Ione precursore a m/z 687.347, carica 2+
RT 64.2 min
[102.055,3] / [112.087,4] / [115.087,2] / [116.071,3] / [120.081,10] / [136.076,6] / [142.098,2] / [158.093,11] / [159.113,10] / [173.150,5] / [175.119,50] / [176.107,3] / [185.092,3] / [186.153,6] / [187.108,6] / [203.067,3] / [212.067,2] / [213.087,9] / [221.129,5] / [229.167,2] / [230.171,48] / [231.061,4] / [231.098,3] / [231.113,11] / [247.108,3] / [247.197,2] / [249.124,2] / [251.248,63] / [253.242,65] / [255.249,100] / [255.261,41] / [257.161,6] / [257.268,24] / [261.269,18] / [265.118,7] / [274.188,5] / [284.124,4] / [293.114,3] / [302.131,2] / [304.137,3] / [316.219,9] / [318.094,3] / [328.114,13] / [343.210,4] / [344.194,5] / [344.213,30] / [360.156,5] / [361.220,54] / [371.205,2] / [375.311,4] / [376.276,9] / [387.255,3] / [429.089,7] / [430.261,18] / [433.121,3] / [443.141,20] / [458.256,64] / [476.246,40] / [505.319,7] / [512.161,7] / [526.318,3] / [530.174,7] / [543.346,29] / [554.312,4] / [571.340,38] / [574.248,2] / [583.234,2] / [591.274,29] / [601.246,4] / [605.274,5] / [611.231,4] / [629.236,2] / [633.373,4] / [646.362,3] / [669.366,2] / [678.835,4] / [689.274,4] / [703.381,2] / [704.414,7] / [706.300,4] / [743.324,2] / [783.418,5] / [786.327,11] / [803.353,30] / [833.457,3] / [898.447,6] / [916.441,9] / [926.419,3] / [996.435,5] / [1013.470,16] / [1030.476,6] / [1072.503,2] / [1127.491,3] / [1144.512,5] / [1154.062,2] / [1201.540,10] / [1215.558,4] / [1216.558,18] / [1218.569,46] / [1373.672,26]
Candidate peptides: {"(+229.16)-NNLPDDDSVR": "very strong, 99%"}
Mods: a TMT 6/10/11-plex tag on the N-terminus; Elemental formula: C53[13C]4H93N16[15N]O22; Backbone bonds with an ion: 9 of 9; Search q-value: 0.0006; Observed mass: 1372.679 Da
Assigned peaks:
mz,ion
112.087,R-NH3 immonium
158.093,y1-NH3
159.113,internal-SV-CO
175.119,y1
185.092,internal-PD-CO
187.108,internal-SV
203.067,internal-DS
213.087,internal-PD
230.171,cleaved tag
231.061,internal-DD
257.161,y2-NH3
274.188,y2
316.219,a1
318.094,internal-DDS
328.114,internal-PDD
343.210,y3-H2O
344.194,y3-NH3
344.213,b1
361.220,y3
430.261,a2
433.121,internal-DDDS
443.141,internal-PDDD
458.256,b2
476.246,y4
530.174,internal-PDDDS
543.346,a3
554.312,b3-NH3
571.340,b3
574.248,y5-NH3
591.274,y5
678.835,parent-NH3++
689.274,y6-NH3
706.300,y6
783.418,b5
786.327,y7-NH3
803.353,y7
898.447,b6
916.441,y8
1013.470,b7
1030.476,y9

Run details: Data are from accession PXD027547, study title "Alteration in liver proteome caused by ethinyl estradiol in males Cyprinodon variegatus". Derived from Cyprinodon variegatus. Conditions of this sample: run type: fraction series; material: liver; sex: male; TMT mix: 5 ethinyl estradiol 100 ng/L pools and 5 solvent control (DMSO) pools; time: 7 days exposure. The protease here was trypsin. The experiment used LTQ Orbitrap Elite as its mass spectrometer.